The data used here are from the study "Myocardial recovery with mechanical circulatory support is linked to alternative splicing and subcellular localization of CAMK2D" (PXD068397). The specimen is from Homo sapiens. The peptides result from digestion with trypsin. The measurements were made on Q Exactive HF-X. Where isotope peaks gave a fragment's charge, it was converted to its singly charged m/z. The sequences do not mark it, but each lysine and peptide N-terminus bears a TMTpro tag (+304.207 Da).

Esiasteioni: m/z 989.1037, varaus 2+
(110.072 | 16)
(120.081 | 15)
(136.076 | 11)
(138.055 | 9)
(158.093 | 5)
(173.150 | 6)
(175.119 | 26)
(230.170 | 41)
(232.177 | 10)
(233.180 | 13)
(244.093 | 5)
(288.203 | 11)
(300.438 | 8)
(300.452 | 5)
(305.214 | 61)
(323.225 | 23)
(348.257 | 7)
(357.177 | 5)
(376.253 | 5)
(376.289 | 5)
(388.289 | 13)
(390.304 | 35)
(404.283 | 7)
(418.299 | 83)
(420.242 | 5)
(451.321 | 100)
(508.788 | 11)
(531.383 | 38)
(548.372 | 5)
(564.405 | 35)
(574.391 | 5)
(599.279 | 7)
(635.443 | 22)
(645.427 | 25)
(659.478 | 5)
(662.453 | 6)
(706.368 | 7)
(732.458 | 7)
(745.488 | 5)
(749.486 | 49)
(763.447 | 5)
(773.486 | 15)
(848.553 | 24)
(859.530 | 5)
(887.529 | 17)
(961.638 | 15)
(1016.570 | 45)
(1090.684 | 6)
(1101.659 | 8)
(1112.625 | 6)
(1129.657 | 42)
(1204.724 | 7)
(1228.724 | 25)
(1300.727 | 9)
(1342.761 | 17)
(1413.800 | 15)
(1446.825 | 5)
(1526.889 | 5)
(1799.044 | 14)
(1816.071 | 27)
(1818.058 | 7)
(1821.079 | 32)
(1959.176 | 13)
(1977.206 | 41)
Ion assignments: 451.321 -> y1, 564.405 -> y2, 635.443 -> y3, 749.486 -> y4, 848.553 -> y5, 961.638 -> y6, 1090.684 -> y7, 1204.724 -> y8, 1446.825 -> y10, 418.299 -> b1, 531.383 -> b2, 645.427 -> b3, 773.486 -> b4, 887.529 -> b5, 1016.570 -> b6, 1129.657 -> b7, 1228.724 -> b8, 1342.761 -> b9, 1413.800 -> b10, 1526.889 -> b11, 732.458 -> y4-NH3, 1112.625 -> b7-NH3, 390.304 -> a1, 745.488 -> a4, 859.530 -> a5, 1101.659 -> a7, 1977.206 -> p, 244.093 -> int NE, 357.177 -> int NEL, 305.214 -> whole tag
Rank 1: ILNQNELVNALK [very high, 99%]
Modified residues: only the fixed ones
Backbone bonds with an ion: 11 of 11
From protein: EGF domain-specific O-linked N-acetylglucosamine transferase (EOGT, Q5NDL2)
Residues: 379-390
Organism: Homo sapiens
Stretches of unproven order: none